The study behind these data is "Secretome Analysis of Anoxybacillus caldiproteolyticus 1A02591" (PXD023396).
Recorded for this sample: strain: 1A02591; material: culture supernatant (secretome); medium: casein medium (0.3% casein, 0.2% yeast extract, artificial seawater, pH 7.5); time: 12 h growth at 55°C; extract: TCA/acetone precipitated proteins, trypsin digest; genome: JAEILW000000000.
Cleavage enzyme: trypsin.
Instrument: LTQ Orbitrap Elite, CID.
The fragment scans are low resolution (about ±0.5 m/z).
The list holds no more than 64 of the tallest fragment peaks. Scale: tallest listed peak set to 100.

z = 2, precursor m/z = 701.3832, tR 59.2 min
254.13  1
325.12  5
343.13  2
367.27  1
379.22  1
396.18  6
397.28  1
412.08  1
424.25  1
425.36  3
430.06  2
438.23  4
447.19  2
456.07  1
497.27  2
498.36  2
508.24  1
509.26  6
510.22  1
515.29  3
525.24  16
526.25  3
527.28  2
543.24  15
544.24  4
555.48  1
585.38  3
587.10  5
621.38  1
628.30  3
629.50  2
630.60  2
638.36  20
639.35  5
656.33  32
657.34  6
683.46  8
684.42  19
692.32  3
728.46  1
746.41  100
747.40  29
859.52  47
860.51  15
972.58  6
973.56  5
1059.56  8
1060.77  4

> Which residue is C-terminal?
Lysine, K.

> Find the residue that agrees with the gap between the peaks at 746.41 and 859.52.
The gap equals 113.11 and corresponds to leucine or isoleucine (L/I), which has a residue mass of 113.08.

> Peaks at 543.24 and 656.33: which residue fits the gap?
The step is 113.09; leucine or isoleucine (L/I) has residue mass 113.08 and matches it.

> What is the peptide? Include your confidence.
#1 AAAESIIPTTTGAAK, 99%

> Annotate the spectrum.
b4-H2O (325.12) | a6 (515.29) | b6-H2O (525.24) | b6 (543.24) | b6+i (544.24) | b7-H2O (638.36) | b7 (656.33) | b7+i (657.34) | prec-H2O^2 (692.32) | y8 (746.41) | y8+i (747.40) | y9 (859.52) | y9+i (860.51) | y10 (972.58) | y11 (1059.56)

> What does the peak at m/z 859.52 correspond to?
The ion observed at m/z 859.52 is y9. It represents the last 9 residues (IPTTTGAAK), charge 1+.

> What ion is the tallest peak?
What appears at m/z 746.41 is y8, namely the last 8 residues (PTTTGAAK), charge 1+.